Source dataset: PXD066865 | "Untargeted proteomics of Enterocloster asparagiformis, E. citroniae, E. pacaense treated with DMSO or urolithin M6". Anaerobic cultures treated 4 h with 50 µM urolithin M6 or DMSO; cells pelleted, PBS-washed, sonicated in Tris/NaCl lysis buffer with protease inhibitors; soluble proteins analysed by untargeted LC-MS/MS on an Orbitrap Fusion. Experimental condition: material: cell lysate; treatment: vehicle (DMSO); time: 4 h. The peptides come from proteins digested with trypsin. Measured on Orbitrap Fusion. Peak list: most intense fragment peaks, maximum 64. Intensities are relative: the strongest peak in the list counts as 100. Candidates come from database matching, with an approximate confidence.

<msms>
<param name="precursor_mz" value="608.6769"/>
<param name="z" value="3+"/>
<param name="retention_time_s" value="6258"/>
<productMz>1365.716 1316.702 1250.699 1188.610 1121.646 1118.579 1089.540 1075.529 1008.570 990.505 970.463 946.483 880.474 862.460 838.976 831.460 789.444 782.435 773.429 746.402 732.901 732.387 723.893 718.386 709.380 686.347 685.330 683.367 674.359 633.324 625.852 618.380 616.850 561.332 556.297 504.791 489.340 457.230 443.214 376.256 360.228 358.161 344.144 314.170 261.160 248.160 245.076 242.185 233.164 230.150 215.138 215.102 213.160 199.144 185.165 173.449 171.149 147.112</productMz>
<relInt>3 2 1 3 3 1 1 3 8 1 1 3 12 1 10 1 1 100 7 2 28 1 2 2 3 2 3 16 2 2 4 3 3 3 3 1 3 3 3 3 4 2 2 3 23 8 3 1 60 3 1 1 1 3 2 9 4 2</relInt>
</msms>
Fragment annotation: y1 +K (147.112), y2 +T (248.160), y3 +K (376.256), y4 +I (489.340), y5 +E (618.380), y7 +FD (880.474), y8 +K (1008.570), y8++ (504.791), y9 +L (1121.646), y9++ (561.332), y10 +E (1250.699), y10++ (625.852), y11 +D (1365.716), y11++ (683.367), y12++ +V (732.901), y13++ +V (782.435), y14++ +I (838.976), b2 +FI (261.160), b3 +V (360.228), y2-H2O (230.150), y7-H2O (862.460), y10-H2O++ (616.850), y11-H2O++ (674.359), y12-H2O++ (723.893), y13-H2O++ (773.429), a2 (233.164), internal VV-CO (171.149), internal IV-CO (185.165), internal VV (199.144), internal IV (213.160), internal VD (215.102), internal LK (242.185), internal DE (245.076), internal VVD (314.170), internal VDE (344.144), internal DEL (358.161), internal VVDE (443.214), internal VDEL (457.230)
Rank 1: FIVVDELKFDEIKTK 99%
Elemental formula: C86H138N18O25 | Calculated mass: 1823.0081 Da | Mass error: +0.4 ppm | Explained intensity: 88% | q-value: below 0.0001 | Stretches of unproven order: F9-D10